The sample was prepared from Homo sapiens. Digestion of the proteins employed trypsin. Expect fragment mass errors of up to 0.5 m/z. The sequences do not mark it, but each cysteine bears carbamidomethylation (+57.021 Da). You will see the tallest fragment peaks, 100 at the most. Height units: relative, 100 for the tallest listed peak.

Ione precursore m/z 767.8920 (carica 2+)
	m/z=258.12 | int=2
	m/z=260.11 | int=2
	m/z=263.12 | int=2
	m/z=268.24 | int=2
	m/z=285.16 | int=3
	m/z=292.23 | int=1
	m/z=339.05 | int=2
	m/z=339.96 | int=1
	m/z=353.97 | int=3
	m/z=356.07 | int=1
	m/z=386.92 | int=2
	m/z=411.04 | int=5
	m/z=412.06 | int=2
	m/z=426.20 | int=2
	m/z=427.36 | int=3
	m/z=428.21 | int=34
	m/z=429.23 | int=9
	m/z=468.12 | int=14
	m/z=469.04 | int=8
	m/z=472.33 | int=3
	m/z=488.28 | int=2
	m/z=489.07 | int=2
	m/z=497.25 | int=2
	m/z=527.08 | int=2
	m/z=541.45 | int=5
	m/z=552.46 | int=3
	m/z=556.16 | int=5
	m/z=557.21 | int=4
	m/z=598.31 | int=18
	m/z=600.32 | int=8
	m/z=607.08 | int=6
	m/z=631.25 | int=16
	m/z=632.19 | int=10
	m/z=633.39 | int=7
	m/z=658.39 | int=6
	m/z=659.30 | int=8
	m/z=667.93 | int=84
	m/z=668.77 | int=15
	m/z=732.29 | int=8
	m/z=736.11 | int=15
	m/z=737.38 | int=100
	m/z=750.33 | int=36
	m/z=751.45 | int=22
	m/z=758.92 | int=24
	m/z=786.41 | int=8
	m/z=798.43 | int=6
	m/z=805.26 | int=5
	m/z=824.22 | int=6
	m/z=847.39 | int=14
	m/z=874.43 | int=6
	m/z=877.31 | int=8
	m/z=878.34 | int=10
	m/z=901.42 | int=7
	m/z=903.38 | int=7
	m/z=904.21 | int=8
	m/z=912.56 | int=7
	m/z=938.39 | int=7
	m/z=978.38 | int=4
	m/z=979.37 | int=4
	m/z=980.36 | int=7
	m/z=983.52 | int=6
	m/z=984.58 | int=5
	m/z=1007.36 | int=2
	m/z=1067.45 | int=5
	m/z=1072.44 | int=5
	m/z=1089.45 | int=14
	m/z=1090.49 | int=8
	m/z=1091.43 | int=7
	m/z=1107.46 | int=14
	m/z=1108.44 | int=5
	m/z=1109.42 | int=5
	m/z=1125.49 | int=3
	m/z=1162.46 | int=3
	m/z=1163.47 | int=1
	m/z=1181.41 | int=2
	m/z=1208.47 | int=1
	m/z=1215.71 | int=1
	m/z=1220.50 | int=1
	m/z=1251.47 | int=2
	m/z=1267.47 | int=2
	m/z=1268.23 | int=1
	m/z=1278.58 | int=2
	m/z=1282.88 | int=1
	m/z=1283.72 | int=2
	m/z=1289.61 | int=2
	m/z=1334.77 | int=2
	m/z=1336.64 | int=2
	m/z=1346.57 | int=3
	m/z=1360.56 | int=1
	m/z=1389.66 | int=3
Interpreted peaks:
260.11,y2
428.21,y4
429.23,y4 iso1
541.45,y5
598.31,y6
737.38,b7
758.92,parent-H2O++
798.43,y8
824.22,b8
912.56,y9
983.52,y10
1089.45,b11-H2O
1107.46,b11
1108.44,b11 iso1
1346.57,y13
Assignment: TSSEM(+15.99)ANSLGLPALK - 99%
Chemical formula: C64H111N17O24S
Calculated monoisotopic mass: 1533.7709 Da
Explained intensity: 34%
Backbone bonds with an ion: 9 of 14
Protein: ADP-ribosylation factor-like protein 1 (ARL1, P40616)
Organism: Homo sapiens
Observed mass: 1533.769 Da
Specificity: one end was not made by the enzyme